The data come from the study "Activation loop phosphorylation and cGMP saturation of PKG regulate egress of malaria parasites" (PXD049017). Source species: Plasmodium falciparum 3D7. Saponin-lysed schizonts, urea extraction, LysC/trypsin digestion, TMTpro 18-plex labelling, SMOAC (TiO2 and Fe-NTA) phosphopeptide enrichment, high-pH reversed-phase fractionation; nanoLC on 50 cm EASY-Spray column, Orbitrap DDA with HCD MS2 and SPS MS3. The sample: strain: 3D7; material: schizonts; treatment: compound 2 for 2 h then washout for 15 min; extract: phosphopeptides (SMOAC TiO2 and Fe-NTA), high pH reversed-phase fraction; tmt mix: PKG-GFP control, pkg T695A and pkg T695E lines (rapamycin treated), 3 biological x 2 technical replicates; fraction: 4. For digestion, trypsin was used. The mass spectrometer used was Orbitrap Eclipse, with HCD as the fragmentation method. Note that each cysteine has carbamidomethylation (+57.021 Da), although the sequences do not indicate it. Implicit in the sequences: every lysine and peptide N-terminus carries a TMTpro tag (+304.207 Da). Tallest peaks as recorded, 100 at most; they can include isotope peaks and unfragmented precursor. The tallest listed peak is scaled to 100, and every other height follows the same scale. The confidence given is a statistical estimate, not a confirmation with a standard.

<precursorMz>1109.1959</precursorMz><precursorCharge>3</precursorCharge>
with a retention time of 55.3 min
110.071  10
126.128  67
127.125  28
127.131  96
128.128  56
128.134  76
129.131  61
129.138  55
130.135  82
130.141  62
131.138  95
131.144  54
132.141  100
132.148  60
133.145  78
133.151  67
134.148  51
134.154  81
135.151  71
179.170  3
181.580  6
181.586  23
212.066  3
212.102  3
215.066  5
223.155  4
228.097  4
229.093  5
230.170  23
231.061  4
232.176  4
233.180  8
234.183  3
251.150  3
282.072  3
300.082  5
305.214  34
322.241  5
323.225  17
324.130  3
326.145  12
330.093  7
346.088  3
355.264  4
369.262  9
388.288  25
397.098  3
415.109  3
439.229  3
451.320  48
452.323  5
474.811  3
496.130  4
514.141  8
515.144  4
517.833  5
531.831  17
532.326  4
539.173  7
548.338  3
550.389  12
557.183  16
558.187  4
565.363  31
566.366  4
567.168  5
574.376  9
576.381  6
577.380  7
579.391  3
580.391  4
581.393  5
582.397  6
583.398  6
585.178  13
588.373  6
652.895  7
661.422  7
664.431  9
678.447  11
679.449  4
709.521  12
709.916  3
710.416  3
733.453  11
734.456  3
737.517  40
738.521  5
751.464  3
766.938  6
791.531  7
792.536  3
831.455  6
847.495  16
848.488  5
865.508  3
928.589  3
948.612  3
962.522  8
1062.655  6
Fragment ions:
y(1) +K	451.320
y(2) +N	565.363
y(3) +V	664.431
y(4) +S	751.464
y(5) +N	865.508
b(1) +K	737.517
b(1) 2+	369.262
b(3) +PN	948.612
b(3) 2+	474.811
b(4) +N	1062.655
b(4) 2+	531.831
b(5) 2+ +I	588.373
b(6) 2+ +E	652.895
b(7) 2+ +N	709.916
b(8) 2+ +N	766.938
b(9) 2+ +E	831.455
y(2)-NH3	548.338
y(4)-H2O	733.453
y(5)-H2O	847.495
y(5)-NH3	848.488
y(6)-NH3	962.522
a(1)	709.521
internal-PNN	326.145
internal-PNNI	439.229
intact tag	305.214
reporter	126.128
reporter	127.125
reporter	127.131
reporter	128.128
reporter	128.134
reporter	129.131
reporter	129.138
reporter	130.135
reporter	130.141
reporter	131.138
reporter	131.144
reporter	132.141
reporter	132.148
reporter	133.145
reporter	133.151
reporter	134.148
reporter	134.154
reporter	135.151
y(1) isotope	452.323
y(2) isotope	566.366
b(7) 2+ isotope	710.416
y(4)-H2O isotope	734.456
b(1) isotope	738.521
Candidate: KPNNIENNEES[Phospho]NCDNNSVNK
Assignment confidence: 99%
Runners-up: n/a
Mods: phosphorylation on S11
Molecular formula: C114[13C]21H221N34[15N]6O52PS
Explained intensity: 82%
Protein match: Uncharacterized protein (PF3D7_1013200, Q8IJR3)
Residues: 305-324
Order not shown by the fragments: P2-N3, E10-N15